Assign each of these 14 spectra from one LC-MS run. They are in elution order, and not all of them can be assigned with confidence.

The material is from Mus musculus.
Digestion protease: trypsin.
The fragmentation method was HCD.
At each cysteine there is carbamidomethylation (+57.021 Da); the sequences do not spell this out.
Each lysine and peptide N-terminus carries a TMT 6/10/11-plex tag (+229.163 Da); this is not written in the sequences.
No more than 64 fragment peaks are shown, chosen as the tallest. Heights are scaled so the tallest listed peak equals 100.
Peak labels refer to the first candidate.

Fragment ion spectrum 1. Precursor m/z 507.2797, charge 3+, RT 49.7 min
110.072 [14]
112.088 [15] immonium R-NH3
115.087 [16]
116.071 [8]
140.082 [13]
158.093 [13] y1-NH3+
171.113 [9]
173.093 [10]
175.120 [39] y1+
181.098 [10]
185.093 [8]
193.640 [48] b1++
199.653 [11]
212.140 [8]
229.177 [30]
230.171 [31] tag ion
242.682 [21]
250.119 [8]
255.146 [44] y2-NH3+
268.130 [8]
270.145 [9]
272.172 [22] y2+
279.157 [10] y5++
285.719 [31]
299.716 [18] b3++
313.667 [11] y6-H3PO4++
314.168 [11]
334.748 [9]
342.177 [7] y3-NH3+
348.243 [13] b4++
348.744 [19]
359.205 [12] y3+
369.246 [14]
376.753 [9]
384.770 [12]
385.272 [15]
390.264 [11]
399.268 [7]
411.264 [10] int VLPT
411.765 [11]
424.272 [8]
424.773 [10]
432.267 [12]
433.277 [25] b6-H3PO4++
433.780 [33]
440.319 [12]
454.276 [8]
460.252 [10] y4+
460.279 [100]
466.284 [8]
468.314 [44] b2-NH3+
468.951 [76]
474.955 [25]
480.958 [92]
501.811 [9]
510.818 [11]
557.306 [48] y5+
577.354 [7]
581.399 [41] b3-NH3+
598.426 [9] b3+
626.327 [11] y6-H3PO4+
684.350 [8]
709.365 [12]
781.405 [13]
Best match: RVLPTS(ph)PTSPR (0.98)
PTMs: phosphorylation on S6
Share of listed intensity explained: 38%
Order taken from the database: V2-L3, T5-S6

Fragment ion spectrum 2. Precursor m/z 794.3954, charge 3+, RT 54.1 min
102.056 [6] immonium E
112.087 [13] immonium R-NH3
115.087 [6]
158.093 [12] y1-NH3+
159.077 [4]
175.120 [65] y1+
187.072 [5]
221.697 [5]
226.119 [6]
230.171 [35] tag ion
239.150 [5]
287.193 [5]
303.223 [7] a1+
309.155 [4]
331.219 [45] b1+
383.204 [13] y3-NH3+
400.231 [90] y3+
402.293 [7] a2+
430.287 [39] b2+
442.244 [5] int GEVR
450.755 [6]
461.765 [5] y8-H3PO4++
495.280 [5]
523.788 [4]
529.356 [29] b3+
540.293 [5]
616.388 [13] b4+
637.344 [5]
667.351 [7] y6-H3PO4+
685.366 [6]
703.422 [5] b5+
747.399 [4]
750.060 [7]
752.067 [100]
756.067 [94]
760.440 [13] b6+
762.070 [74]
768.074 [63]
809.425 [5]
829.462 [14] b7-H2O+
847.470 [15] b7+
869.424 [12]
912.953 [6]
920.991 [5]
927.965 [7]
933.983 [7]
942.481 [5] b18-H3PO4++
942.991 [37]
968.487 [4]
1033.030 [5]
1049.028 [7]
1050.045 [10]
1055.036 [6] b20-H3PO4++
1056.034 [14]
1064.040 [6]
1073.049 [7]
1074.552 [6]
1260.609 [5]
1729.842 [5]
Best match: TVVSSGSAAGEGEVRPST(ph)PQR (0.80); TVVSSGSAAGEGEVRPS(ph)TPQR (0.15)

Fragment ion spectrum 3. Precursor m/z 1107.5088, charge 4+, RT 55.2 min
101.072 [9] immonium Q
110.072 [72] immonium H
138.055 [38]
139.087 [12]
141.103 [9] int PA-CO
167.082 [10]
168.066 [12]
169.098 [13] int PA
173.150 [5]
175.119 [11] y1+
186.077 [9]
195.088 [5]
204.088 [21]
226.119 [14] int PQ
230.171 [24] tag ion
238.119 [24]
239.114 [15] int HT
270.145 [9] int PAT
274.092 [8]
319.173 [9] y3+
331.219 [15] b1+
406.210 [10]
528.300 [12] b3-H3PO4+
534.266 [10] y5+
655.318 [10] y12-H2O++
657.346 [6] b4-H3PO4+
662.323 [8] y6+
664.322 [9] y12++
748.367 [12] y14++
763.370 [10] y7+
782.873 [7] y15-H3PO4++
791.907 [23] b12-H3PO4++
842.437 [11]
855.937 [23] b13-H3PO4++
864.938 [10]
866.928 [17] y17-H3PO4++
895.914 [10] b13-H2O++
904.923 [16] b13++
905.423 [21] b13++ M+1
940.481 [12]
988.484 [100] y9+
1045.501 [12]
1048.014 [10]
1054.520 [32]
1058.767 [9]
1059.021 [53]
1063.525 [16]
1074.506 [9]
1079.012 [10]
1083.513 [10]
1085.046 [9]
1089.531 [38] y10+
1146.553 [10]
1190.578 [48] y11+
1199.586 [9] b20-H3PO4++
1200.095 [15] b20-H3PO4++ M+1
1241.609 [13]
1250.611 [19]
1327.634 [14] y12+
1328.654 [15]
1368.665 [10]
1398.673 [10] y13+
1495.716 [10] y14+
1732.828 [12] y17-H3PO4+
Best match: TQS(ph)EESRPQSLQQPATSTTETPAS(ph)PAHTTPQTQNTSGR (0.85); TQSEES(ph)RPQSLQQPATSTTETPAS(ph)PAHTTPQTQNTSGR (0.10)
PTMs: phosphorylation on S3 and phosphorylation on S24
Share of listed intensity explained: 61%
Order taken from the database: Q2-Q13, P14-S24, P30-Q31, N34-T35, S36-G37

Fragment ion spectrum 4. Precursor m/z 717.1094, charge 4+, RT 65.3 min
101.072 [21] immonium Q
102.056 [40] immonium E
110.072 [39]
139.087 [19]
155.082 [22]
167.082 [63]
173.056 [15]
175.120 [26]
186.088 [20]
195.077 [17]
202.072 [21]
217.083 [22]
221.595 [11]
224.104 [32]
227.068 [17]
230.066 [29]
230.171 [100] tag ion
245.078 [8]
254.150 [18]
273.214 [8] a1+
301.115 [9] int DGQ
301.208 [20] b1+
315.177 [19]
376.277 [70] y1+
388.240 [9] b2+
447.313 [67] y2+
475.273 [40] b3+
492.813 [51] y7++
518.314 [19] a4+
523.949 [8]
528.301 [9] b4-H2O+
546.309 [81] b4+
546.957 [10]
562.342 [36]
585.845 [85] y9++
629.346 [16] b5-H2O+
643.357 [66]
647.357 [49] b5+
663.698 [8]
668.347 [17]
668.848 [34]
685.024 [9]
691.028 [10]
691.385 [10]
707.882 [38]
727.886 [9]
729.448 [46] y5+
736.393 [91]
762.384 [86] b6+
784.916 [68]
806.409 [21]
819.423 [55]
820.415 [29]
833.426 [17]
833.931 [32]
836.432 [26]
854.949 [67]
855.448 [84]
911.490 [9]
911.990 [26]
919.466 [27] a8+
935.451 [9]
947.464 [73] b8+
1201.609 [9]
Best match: ASSATDGQLAS(ph)PGENGEVRPGQAK (0.99)
PTMs: phosphorylation on S11
Share of listed intensity explained: 44%
Order taken from the database: G7-Q8, L9-N15, G16-E17, V18-R19, P20-Q22

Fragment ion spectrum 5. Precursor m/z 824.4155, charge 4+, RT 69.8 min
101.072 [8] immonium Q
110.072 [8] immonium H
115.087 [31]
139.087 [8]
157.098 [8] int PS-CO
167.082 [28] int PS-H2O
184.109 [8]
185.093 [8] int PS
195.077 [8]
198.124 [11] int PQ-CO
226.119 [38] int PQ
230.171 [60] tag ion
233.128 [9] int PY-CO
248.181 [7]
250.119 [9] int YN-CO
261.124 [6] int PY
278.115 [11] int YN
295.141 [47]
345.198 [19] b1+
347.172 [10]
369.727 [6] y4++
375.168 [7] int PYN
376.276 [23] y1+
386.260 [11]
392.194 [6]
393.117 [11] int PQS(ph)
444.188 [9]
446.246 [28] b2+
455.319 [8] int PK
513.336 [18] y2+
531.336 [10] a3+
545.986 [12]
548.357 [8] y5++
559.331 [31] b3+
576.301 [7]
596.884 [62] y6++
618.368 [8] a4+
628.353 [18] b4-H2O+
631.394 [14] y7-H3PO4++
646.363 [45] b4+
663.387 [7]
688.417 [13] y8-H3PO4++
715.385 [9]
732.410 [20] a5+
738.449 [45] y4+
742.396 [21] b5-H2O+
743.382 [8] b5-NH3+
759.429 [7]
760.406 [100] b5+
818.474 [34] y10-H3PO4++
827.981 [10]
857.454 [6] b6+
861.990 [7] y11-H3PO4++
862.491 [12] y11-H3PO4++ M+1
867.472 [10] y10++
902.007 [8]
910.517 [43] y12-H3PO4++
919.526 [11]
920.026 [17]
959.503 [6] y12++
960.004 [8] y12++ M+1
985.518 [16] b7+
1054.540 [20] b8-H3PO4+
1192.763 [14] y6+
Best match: DTLSNPQS(ph)PQPSPYNS(ph)PKPQHK (0.99)
PTMs: phosphorylation on S8 and phosphorylation on S16
Share of listed intensity explained: 80%
Order taken from the database: S8-Q10, P11-S12, P13-S16, P19-Q20

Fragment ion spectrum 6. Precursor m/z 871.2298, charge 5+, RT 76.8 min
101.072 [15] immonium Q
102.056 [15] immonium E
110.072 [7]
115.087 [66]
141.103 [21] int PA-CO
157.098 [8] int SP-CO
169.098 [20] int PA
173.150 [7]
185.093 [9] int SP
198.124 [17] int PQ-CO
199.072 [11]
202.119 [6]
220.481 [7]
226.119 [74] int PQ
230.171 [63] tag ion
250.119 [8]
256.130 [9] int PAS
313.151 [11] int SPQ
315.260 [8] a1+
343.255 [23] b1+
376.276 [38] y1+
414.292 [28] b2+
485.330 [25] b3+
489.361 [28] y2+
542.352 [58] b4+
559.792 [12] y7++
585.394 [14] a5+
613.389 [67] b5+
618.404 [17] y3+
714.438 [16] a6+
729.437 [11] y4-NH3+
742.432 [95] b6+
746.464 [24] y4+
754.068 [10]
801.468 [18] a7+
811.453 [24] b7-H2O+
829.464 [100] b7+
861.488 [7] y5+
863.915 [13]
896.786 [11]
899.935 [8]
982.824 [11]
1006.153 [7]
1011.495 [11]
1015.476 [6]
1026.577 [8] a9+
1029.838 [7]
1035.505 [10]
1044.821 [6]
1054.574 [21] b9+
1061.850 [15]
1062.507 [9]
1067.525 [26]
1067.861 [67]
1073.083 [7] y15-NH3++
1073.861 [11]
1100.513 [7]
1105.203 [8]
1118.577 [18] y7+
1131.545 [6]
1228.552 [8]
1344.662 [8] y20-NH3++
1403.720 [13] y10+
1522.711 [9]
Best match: LAAGAESPQPASGNS(ph)PSEDDRSKSAPTSPCDQELK (0.45); LAAGAESPQPAS(ph)GNSPSEDDRSKSAPTSPCDQELK (0.15); LAAGAESPQPASGNSPSEDDRS(ph)KSAPTSPCDQELK (0.10); LAAGAESPQPASGNSPSEDDRSKS(ph)APTSPCDQELK (0.10); other (0.20)

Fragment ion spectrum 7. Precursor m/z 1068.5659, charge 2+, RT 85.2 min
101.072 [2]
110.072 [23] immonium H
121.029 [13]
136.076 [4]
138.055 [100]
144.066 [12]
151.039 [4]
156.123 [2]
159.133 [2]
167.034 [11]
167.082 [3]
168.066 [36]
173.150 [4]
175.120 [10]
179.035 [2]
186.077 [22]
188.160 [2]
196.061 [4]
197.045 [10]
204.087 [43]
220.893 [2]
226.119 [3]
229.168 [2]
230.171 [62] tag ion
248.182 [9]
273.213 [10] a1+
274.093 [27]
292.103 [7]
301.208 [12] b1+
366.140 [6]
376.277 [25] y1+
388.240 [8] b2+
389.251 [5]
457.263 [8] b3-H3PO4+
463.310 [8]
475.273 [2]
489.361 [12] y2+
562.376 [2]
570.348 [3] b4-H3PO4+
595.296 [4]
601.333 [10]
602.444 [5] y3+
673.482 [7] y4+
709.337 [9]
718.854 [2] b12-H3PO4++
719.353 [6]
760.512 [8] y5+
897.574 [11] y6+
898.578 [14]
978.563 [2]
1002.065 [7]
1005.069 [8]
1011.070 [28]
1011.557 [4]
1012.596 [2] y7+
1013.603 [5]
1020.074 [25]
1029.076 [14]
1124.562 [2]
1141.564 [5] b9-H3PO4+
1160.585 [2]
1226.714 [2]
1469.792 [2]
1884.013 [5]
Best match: ASS(ph)LNENVDHSALLK (0.98)
PTMs: phosphorylation on S3
Share of listed intensity explained: 28%
Order taken from the database: S3-V8

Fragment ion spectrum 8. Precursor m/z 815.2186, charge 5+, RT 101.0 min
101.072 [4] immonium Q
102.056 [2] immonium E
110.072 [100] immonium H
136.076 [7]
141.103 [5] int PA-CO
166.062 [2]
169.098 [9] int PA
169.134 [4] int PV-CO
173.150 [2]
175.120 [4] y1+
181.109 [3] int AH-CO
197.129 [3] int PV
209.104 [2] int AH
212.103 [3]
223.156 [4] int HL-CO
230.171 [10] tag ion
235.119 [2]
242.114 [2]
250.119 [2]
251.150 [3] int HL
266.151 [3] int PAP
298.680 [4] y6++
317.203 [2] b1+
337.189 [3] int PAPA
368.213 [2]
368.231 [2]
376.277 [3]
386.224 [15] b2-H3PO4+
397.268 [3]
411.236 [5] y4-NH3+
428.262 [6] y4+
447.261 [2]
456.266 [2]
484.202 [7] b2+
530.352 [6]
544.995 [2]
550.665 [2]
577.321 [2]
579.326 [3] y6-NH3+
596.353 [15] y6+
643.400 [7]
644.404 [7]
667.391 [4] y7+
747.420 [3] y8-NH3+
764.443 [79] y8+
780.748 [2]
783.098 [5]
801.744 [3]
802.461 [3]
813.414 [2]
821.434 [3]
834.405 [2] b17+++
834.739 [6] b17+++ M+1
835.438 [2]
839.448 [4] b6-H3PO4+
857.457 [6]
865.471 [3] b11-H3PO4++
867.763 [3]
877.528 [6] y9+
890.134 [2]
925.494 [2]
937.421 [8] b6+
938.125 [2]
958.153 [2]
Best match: SS(ph)PQLDPLRKS(ph)PTM(ox)EQAVQTASAHLPAPAPVGR (0.65); SS(ph)PQLDPLRKSPTM(ox)EQAVQTAS(ph)AHLPAPAPVGR (0.15); SS(ph)PQLDPLRKSPTM(ox)EQAVQT(ph)ASAHLPAPAPVGR (0.05); other (0.15)

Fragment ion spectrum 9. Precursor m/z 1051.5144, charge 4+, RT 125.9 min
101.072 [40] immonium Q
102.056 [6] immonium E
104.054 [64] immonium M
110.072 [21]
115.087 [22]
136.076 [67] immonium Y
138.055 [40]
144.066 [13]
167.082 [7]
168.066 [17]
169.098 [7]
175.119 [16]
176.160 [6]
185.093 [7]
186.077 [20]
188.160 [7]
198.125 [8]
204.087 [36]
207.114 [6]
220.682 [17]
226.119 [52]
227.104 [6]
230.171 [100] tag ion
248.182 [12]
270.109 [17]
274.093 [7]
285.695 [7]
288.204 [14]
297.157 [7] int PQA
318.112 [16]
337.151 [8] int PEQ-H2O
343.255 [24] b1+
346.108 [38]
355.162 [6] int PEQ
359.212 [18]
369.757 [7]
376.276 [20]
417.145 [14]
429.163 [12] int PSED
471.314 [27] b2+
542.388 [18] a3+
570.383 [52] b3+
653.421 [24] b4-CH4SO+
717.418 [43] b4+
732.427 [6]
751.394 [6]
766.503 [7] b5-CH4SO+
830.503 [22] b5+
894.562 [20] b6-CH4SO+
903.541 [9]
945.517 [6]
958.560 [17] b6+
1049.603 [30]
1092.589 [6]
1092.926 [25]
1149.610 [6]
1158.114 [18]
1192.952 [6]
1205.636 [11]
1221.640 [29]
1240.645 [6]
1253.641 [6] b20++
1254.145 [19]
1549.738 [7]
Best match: LQVM(ox)IQPSEDIVRPENGPEQPQAGS(ph)SAS(ph)KEAYI (0.10); LQVM(ox)IQPSEDIVRPENGPEQPQAGSS(ph)AS(ph)KEAYI (0.10); LQVM(ox)IQPSEDIVRPENGPEQPQAGSSAS(ph)KEAY(ph)I (0.05); LQVM(ox)IQPSEDIVRPENGPEQPQAGS(ph)S(ph)ASKEAYI (0.05); other (0.70)

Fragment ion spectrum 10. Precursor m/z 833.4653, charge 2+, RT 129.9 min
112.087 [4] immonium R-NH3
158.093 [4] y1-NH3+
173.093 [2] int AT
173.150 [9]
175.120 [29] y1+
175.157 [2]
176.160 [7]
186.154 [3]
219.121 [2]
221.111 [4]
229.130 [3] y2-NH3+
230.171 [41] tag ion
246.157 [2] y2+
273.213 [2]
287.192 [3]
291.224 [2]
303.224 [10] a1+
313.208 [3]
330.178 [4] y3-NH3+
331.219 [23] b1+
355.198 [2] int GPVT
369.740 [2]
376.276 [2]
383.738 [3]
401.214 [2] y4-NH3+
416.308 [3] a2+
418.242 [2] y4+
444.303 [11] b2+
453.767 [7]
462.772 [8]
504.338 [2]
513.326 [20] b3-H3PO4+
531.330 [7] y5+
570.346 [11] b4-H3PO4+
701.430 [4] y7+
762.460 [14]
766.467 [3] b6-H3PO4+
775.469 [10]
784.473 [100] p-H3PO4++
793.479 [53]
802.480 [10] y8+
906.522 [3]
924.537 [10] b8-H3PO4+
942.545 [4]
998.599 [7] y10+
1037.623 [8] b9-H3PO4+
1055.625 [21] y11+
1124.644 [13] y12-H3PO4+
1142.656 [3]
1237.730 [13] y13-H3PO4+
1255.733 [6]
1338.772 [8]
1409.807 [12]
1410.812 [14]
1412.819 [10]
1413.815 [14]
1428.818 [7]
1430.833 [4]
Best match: TLS(ph)GPVTGLLATAR (0.99)
PTMs: phosphorylation on S3
Share of listed intensity explained: 62%
Order taken from the database: P5-V6, G8-L9, A11-T12

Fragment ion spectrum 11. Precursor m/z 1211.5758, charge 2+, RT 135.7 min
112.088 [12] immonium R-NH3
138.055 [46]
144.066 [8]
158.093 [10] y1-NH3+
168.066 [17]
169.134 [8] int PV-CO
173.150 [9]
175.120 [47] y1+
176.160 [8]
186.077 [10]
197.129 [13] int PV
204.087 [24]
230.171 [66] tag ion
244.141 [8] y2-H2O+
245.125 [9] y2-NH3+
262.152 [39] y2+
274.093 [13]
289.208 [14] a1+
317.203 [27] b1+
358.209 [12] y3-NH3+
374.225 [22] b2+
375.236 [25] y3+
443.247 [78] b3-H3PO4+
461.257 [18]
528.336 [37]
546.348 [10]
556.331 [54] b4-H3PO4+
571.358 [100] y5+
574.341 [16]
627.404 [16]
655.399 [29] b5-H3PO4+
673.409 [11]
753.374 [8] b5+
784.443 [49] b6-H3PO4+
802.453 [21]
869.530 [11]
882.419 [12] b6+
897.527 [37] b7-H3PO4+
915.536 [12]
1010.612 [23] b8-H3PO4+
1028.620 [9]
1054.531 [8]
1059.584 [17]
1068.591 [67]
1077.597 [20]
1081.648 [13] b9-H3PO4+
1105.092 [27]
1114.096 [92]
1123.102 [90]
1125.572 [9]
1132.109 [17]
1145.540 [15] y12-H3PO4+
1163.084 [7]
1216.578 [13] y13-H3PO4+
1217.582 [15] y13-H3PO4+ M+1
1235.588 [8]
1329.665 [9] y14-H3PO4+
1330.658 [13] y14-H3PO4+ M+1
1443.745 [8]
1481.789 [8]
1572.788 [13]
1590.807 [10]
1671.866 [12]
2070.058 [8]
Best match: SGS(ph)IVELLAGGGSSCS(ph)PVLSR (0.70); SGS(ph)IVELLAGGGS(ph)SCSPVLSR (0.15); SGS(ph)IVELLAGGGSS(ph)CSPVLSR (0.15)

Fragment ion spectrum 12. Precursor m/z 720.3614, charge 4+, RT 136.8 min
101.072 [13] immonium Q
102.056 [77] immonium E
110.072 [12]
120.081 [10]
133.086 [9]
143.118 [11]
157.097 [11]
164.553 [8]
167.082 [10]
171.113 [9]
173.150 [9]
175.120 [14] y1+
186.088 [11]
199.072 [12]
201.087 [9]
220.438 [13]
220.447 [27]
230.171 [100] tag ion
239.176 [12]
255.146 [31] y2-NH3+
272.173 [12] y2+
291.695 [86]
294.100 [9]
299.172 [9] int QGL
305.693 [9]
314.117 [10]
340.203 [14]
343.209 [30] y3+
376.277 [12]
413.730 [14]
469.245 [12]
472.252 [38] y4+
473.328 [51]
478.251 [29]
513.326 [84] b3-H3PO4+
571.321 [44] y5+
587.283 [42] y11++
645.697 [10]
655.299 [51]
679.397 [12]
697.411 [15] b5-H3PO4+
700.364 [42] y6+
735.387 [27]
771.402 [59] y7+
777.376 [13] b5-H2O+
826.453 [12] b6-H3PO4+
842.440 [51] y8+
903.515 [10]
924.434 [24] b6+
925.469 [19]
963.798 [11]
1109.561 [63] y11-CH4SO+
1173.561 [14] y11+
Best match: TLS(ph)PSEEAQGLLGLPSM(ox)AAEVEAPR (0.90); T(ph)LSPSEEAQGLLGLPSM(ox)AAEVEAPR (0.10)
PTMs: phosphorylation on S3 and oxidation on M17
Share of listed intensity explained: 59%
Order taken from the database: T1-E6, E7-L14, P15-M17

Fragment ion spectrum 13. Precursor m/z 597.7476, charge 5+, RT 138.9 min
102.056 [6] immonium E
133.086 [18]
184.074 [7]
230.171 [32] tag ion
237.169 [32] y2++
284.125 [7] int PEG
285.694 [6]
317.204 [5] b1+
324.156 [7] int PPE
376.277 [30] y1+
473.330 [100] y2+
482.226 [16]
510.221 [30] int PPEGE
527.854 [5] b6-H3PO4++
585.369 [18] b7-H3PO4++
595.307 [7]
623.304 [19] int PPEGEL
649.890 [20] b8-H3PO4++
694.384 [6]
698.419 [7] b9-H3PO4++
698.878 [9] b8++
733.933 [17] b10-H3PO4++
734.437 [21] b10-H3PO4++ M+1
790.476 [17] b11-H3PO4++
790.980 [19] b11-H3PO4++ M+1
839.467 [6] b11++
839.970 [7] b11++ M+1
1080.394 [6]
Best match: SVS(ph)LVKDEPALPPEGELVLPK (0.85); other (0.15)
PTMs: phosphorylation on S3
Share of listed intensity explained: 86%
Order taken from the database: V2-E8, P9-L11, P12-L19

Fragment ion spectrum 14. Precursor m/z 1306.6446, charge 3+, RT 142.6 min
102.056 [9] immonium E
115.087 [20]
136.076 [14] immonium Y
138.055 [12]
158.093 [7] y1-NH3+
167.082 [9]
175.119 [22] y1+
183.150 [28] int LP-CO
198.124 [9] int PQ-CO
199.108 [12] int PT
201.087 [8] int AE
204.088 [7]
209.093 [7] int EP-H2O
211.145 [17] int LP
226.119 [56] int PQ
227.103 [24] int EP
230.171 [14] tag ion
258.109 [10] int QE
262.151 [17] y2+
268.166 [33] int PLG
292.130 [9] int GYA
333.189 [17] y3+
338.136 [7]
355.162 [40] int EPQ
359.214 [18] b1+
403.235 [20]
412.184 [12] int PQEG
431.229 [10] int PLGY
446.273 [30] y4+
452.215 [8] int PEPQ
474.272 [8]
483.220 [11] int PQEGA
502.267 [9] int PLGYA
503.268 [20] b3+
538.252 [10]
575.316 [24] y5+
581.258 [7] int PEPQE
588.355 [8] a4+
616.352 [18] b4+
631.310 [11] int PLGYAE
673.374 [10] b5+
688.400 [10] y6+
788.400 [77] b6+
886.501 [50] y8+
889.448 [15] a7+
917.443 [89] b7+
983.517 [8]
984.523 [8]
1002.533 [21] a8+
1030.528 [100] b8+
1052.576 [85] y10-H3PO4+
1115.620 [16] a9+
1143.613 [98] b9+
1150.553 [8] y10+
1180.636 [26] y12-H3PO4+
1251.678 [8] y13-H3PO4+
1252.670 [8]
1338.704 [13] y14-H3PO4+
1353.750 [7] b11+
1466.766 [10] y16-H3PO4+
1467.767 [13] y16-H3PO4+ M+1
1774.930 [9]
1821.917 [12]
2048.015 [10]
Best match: EGSLGDELLPLGYAEPEPQEGASAGAPS(ph)PTLELASR (0.99)
PTMs: phosphorylation on S28
Share of listed intensity explained: 89%
Order taken from the database: G2-S3, P10-L11, G12-A26, P27-S28, P29-T30